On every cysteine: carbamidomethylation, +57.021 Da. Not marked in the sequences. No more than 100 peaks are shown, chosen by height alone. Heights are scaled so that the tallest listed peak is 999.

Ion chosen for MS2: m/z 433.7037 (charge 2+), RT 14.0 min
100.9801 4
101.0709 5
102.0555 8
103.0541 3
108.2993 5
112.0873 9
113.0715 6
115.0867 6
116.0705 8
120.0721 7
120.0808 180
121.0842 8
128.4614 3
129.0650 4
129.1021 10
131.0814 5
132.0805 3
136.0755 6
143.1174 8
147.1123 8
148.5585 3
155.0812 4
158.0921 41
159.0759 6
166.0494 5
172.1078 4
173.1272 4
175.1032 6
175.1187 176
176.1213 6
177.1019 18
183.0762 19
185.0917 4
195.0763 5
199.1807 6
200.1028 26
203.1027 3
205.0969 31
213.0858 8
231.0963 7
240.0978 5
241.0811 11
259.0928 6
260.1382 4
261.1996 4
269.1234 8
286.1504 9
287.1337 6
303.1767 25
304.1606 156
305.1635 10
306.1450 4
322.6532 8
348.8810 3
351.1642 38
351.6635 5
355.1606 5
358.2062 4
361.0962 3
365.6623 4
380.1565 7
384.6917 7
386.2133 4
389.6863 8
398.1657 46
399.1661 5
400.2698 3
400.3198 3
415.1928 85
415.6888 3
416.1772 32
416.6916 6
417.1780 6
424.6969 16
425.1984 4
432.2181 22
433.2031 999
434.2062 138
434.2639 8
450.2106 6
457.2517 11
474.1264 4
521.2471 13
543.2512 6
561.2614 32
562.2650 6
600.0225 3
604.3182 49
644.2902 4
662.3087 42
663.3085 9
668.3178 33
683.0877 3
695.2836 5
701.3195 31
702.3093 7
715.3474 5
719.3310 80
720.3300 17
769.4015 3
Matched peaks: 175.1187 is y1; 303.1767 is y2; 561.2614 is y4; 662.3087 is y5; 719.3310 is y6; 205.0969 is b2; 306.1450 is b3; 158.0921 is y1-NH3; 286.1504 is y2-NH3; 415.1928 is y3-NH3; 543.2512 is y4-H2O; 322.6532 is y5-H2O^2; 701.3195 is y6-H2O; 702.3093 is y6-NH3; 351.1642 is y6-H2O^2; 177.1019 is a2; 424.6969 is precursor-H2O^2; 131.0814 is int(GT-CO); 159.0759 is int(GT); 203.1027 is int(TE-CO); 213.0858 is int(TE-H2O); 231.0963 is int(TE); 241.0811 is int(EE-H2O); 259.0928 is int(EE); 101.0709 is imm(Q); 102.0555 is imm(E); 112.0873 is imm(R-NH3); 120.0808 is imm(F); 121.0842 is imm(F) M+1; 176.1213 is y1 M+1; 351.6635 is y6-H2O^2 M+1; 425.1984 is precursor-H2O^2 M+1; 562.2650 is y4 M+1; 663.3085 is y5 M+1; 720.3300 is y6 M+1
Suggested sequence: FGTEEQR
Confidence in the match: 0.95
Mods: none
Molecular formula: C36H55N11O14
Bond coverage: 5 of 6
From protein: Acyl-CoA dehydrogenase (AXG93_960s1360, A0A176VF98)
Residues: 155-161
Taxon: Marchantia polymorpha
Precursor neutral mass: 865.393 Da
Residues the ladder does not order: none

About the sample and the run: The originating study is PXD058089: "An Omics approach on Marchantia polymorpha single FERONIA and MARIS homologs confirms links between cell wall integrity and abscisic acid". Sampled organism(s): Marchantia polymorpha. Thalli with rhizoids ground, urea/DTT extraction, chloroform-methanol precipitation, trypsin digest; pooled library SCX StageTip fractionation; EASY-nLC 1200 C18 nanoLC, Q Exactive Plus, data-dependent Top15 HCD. Sample conditions: run type: fraction series; material: thallus with rhizoids; pooled conditions: Tak-1, Tak-2, Mpfer-1, Mpmri-1; extract: strong cation exchange fractionation; fraction: SCX fraction 6. Digestion: trypsin. The instrument in this experiment was Q Exactive Plus; ions were fragmented by HCD.